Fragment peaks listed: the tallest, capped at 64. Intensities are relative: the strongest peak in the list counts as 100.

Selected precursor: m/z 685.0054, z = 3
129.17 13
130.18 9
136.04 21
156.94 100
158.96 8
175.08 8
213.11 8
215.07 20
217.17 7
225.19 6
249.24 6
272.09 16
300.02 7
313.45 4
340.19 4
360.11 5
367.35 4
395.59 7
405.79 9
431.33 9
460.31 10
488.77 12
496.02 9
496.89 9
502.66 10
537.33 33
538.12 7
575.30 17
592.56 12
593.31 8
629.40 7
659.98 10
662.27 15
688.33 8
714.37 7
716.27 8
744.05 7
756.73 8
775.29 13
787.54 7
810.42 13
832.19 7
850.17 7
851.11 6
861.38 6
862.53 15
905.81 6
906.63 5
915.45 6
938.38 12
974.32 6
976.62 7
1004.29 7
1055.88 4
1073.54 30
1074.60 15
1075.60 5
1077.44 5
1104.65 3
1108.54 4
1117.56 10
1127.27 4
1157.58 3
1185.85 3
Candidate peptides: {"ELSPDFYQPGPDYIKQR": "confident, 99%"}
Modifications: none
Elemental formula: C94H137N23O29
Theoretical neutral mass: 2051.9953 Da
Precursor mass error: -0.4 ppm
Explained intensity: 48%
Cleavages seen: 7 of 16
Protein match: Junctophilin-1 (Jph1, Q9ET80)
Protein positions: 411-427
Protein's organism: Mus musculus
Observed mass: 2051.994 Da
Residues the ladder does not order: E1-S3, P4-D5, F6-Q8, P11-I14, K15-Q16
Ion assignments:
129.17 13 unknown
130.18 9 unknown
136.04 21 imm Y
156.94 100 y1-H2O
158.96 8 unknown
175.08 8 y1
213.11 8 unknown
215.07 20 a2
217.17 7 unknown
225.19 6 b2-H2O
249.24 6 unknown
272.09 16 unknown
300.02 7 unknown
313.45 4 unknown
340.19 4 unknown
360.11 5 unknown
367.35 4 unknown
395.59 7 unknown
405.79 9 unknown
431.33 9 y3
460.31 10 y7++
488.77 12 y8++
496.02 9 unknown
496.89 9 unknown
502.66 10 unknown
537.33 33 y9++
538.12 7 unknown
575.30 17 y14+++
592.56 12 y10-H2O++
593.31 8 unknown
629.40 7 unknown
659.98 10 unknown
662.27 15 unknown
688.33 8 unknown
714.37 7 unknown
716.27 8 unknown
744.05 7 unknown
756.73 8 y12++
775.29 13 unknown
787.54 7 unknown
810.42 13 unknown
832.19 7 unknown
850.17 7 unknown
851.11 6 unknown
861.38 6 unknown
862.53 15 y14++
905.81 6 unknown
906.63 5 unknown
915.45 6 unknown
938.38 12 unknown
974.32 6 unknown
976.62 7 y8
1004.29 7 unknown
1055.88 4 unknown
1073.54 30 y9
1074.60 15 y9 13C
1075.60 5 unknown
1077.44 5 b9
1104.65 3 unknown
1108.54 4 unknown
1117.56 10 unknown
1127.27 4 unknown
1157.58 3 unknown
1185.85 3 unknown

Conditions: Sample origin: Mus musculus. Brain subcellular fractionation gave CHAPS-solubilised synaptic membranes; co-IP used anti-CTNND2 or IgG cross-linked to protein G magnetic beads; on-bead trypsin/LysC digestion; C18 StageTip desalting; LC-MS/MS on an Orbitrap Fusion. Sample details: strain: Swiss; material: brain synaptic membrane fraction; time: postnatal day 15. The proteins underwent trypsin digestion. Instrument: Orbitrap Fusion; fragmentation: HCD. Fragment m/z values are accurate only to about 0.5.